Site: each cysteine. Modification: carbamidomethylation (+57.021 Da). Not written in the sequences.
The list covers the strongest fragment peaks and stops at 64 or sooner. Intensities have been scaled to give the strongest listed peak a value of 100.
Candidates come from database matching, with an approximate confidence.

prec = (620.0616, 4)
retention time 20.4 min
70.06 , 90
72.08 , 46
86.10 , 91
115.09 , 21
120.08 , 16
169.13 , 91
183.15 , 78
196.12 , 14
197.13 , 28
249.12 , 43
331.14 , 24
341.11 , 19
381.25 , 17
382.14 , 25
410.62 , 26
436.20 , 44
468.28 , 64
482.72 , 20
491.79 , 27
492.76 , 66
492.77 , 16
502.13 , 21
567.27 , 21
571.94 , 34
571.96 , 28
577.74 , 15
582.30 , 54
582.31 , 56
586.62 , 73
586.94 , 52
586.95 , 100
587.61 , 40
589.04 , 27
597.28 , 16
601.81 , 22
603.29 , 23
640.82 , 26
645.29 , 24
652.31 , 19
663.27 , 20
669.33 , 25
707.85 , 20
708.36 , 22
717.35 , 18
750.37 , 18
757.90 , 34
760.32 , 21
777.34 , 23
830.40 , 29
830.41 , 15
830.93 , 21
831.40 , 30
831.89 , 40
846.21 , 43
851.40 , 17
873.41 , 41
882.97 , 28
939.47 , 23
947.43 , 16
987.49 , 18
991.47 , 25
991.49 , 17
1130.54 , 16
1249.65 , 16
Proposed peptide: (+26.02)-ALGISPFHEHAEVVFTANDSGPR (doubtful, 25%) or another sequence or form (leaning, 75%)
Precursor neutral mass: 2476.217 Da
Ions assigned:
645.29 y6
482.72 y9(2+)
750.37 y14(2+)
381.25 b4
468.28 b5
707.85 b13(2+)
830.93 b15(2+)
947.43 y9-NH3
183.15 a2
70.06 Imm-P
72.08 Imm-V
86.10 Imm-L/I
120.08 Imm-F

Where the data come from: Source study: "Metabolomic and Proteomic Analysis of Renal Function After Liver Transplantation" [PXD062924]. The sample derives from Homo sapiens. The sample: run type: pooled QC; method: iterative MS/MS, 8 µl injection, HSA/immunoglobulin depleted. The digestion used trypsin. Fragmentation method: CID.